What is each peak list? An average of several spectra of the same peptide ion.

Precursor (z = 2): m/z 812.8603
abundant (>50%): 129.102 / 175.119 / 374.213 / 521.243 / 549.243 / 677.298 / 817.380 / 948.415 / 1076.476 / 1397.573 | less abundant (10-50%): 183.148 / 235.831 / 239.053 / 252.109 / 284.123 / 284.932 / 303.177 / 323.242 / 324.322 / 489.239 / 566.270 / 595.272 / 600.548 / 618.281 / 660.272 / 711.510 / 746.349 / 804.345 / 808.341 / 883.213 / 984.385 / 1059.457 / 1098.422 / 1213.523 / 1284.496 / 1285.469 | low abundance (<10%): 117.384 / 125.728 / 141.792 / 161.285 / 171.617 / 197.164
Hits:
  Q(pyro)SVNHQMAQEDAQR | 99%
Modified residues: cyclisation to pyroglutamate on Q1 | Chemical formula: C64H101N23O25S | Theoretical neutral mass: 1623.7060 Da | Cleavages seen: 10 of 13 | Source protein: Annexin A7 (Anxa7, Q07076) | Residues: 310-323 | Taxon: Mus musculus | Order not fixed by the main ion series: Q1-N4
Matched peaks: 175.119 y1+ | 303.177 y2+ | 374.213 y3+ | 489.239 y4+ | 618.281 y5+ | 746.349 y6+ | 817.380 y7+ | 948.415 y8+ | 1076.476 y9+ | 1213.523 y10+ | 549.243 b5+ | 677.298 b6+ | 808.341 b7+ | 1059.457 y9-NH3+ | 660.272 b6-NH3+ | 521.243 a5+ | 804.345 prec-NH3++ | 252.109 int. NH

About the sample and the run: The sample originates from Mus musculus. Fragmentation was done with HCD.